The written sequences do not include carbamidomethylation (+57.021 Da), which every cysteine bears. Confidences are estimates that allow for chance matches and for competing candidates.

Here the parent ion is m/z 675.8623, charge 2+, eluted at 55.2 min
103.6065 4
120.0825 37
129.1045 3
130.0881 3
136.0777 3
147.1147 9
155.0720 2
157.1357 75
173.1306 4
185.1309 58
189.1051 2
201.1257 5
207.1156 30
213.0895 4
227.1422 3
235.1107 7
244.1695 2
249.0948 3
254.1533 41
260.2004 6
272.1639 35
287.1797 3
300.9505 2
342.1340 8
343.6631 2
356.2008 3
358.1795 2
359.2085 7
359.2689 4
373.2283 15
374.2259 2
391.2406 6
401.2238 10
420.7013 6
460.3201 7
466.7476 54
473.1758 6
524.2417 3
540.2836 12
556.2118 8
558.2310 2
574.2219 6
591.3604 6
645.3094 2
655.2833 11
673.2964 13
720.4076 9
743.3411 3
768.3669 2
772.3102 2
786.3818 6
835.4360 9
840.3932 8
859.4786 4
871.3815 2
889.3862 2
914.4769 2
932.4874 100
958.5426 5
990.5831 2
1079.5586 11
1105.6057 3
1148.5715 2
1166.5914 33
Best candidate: ALSFPDEMTVIK (confidence 99%)
Modified residues: none
Monoisotopic mass: 1349.6901 Da
Error: +14.8 ppm
Bond coverage: 10 of 11
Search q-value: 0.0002
Measured neutral mass: 1349.710 Da
Order not fixed by the main ion series: A1-L2
Assigned peaks:
- imm F, 120.0825
- y1-H2O, 129.1045
- y1-NH3, 130.0881
- y1, 147.1147
- a2, 157.1357
- LS-CO internal, 173.1306
- b2, 185.1309
- LS internal, 201.1257
- SF-CO internal, 207.1156
- PD internal, 213.0895
- SF internal, 235.1107
- a3, 244.1695
- b3-H2O, 254.1533
- y2, 260.2004
- b3, 272.1639
- PDE internal, 342.1340
- y3, 359.2689
- b4-H2O, 401.2238
- y4, 460.3201
- y8++, 466.7476
- PDEM internal, 473.1758
- y9++, 540.2836
- PDEMT internal, 574.2219
- y5, 591.3604
- PDEMTV internal, 673.2964
- y6, 720.4076
- y7, 835.4360
- y8-H2O, 914.4769
- y8, 932.4874
- y9, 1079.5586
- y10-H2O, 1148.5715
- y10, 1166.5914

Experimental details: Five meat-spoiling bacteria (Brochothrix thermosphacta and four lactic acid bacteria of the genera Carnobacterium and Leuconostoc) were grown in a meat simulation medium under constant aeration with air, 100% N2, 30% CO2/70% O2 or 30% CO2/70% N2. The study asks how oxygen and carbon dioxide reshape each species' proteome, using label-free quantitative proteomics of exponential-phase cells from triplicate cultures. Conditions of this sample: material: bacterial cells; medium: meat simulation medium; time: exponential growth phase. Cleavage enzyme: trypsin. Spectra were acquired by HCD fragmentation; the instrument was Q Exactive HF-X.